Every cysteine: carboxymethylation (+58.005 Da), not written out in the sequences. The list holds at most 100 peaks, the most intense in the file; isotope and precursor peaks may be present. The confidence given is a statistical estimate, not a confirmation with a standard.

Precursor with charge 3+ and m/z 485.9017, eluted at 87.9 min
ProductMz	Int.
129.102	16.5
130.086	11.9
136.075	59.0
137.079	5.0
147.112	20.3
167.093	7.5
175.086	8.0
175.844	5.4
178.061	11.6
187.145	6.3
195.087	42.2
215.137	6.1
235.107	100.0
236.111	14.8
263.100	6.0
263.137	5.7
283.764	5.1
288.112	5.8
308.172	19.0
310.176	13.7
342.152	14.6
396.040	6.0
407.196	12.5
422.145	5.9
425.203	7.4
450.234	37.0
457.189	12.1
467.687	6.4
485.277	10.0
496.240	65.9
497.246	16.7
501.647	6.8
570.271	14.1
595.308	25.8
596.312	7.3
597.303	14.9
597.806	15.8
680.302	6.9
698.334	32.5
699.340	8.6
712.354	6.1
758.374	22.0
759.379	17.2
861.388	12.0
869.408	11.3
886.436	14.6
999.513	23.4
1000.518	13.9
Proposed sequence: DFGHIQYVAS(+27.99)YK
Assignment confidence: very likely
Lower-ranked matches: nothing close
PTMs: formylation on S10 | Chemical formula: C68H94N16O20 | Precursor mass error: +0.2 ppm | Matched intensity: 82% | Bonds covered: 9 of 11 | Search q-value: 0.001 | From protein: Lactadherin (Mfge8, P21956) | Residues: 387-398 | Protein's organism: Mus musculus | Observed mass: 1454.683 Da
Ion assignments: 235.107 a2 | 496.240 y4 | 136.075 Y immonium | 195.087 int(GH) | 698.334 b6 | 595.308 y5 | 999.513 y8 | 758.374 y6 | 147.112 y1 | 308.172 int(GHI) | 759.379 y6+i | 497.246 y4+i | 129.102 y1-18 | 597.806 y10^2+i | 597.303 y10^2 | 236.111 a2+i | 886.436 y7 | 570.271 b5 | 1000.518 y8+i | 310.176 y2 | 407.196 y3-18 | 457.189 b4 | 861.388 b7 | 130.086 y1-17 | 869.408 y7-17 | 699.340 b6+i | 167.093 int(GH-28) | 425.203 y3 | 596.312 y5+i | 263.100 b2 | 263.137 int(YV) | 137.079 Y immonium+i

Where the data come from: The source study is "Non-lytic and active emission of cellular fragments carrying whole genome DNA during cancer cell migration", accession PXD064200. Sample: Mus musculus. Digestion of the proteins employed trypsin. Run on Orbitrap Fusion.